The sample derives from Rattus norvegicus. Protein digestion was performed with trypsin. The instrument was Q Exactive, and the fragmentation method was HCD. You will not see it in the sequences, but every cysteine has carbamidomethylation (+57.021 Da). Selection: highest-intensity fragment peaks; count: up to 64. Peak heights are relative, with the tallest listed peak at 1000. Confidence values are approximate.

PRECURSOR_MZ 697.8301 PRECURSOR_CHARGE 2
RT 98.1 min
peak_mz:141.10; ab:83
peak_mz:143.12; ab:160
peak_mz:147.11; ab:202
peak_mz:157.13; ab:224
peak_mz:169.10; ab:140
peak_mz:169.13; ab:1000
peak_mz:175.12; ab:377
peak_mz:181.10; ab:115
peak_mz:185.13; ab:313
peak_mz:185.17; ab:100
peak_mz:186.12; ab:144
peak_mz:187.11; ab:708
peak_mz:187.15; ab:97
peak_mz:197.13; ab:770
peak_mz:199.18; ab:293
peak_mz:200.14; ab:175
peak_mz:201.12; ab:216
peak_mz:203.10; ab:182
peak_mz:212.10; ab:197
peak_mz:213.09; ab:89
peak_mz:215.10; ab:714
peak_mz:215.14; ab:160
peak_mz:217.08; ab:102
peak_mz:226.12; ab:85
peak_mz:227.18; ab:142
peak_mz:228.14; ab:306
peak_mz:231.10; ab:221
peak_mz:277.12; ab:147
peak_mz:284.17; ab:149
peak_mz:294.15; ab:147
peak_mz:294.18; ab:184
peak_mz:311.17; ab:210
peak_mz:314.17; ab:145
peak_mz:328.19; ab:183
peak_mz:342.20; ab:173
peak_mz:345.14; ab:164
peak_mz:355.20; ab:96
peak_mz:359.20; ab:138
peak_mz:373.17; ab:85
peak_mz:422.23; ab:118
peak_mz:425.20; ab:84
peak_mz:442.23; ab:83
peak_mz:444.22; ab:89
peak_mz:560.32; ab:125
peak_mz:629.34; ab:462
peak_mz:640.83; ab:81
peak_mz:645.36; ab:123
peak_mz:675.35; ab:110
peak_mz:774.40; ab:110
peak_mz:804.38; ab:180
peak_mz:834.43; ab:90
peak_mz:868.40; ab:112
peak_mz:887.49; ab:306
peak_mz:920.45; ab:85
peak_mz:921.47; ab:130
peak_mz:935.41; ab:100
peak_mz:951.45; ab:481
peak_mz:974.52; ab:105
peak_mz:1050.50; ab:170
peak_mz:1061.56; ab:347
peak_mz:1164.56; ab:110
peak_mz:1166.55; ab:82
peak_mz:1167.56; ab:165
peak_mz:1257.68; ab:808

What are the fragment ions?
y1 +R 175.12
y5 560.32
y6 +D 675.35
y7 +E 804.38
y8 +F 951.45
y10 +NV 1164.56
b2 +TE 231.10
b3 +N 345.14
b4 +V 444.22
b2-H2O 213.09
a2 203.10

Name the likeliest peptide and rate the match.
TENVFEDLTGNR, near certain

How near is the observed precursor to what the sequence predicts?
The mass error is -1.2 ppm, as the calculated m/z is 697.8310.